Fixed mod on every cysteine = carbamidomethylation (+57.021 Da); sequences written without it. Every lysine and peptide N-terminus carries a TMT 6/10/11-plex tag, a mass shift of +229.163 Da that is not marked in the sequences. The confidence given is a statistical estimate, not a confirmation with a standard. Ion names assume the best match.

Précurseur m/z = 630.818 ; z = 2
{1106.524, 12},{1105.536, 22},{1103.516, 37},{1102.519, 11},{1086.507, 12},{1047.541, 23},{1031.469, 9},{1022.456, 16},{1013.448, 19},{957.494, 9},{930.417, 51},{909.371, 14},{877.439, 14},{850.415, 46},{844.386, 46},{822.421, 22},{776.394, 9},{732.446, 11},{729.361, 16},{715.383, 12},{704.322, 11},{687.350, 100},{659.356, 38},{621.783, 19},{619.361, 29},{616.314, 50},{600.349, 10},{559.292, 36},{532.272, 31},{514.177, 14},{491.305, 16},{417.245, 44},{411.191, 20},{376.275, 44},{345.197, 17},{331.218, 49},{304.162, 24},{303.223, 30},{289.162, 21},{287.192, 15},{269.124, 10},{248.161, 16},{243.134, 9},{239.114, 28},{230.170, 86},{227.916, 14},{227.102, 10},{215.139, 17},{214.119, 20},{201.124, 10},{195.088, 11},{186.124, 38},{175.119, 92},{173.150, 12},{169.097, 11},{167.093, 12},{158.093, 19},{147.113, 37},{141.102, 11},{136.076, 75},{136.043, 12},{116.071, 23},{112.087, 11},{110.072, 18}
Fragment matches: y(1) +R 175.12, y(2) +E 304.16, y(3) +L 417.25, y(4) +D 532.27, y(6) +GD 704.32, y(8) +PE 930.42, b(1) +T 331.22, b(5) 729.36, b(6) +D 844.39, b(8) +LE 1086.51, y(1)-NH3 158.09, a(1) 303.22, internal PEGDD 514.18, imm. R-NH3 112.09, whole tag 230.17
Top hit: TPEGDDLER (99%)
Mods: only the fixed ones | Calculated monoisotopic mass: 1259.6196 Da | Share of listed intensity explained: 33% | Backbone bonds with an ion: 6 of 8 | Precursor neutral mass: 1259.621 Da

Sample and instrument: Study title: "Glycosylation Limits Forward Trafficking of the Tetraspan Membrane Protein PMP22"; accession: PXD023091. Taxonomy: Homo sapiens. Conditions of this sample: strain: HEK293; material: cell lysate; treatment: anti-myc co-immunoprecipitation (PMP22 bait); extract: anti-myc immunoprecipitate; method: TMT 6-plex, MudPIT LC-MS/MS. Protease: trypsin. These are HCD spectra.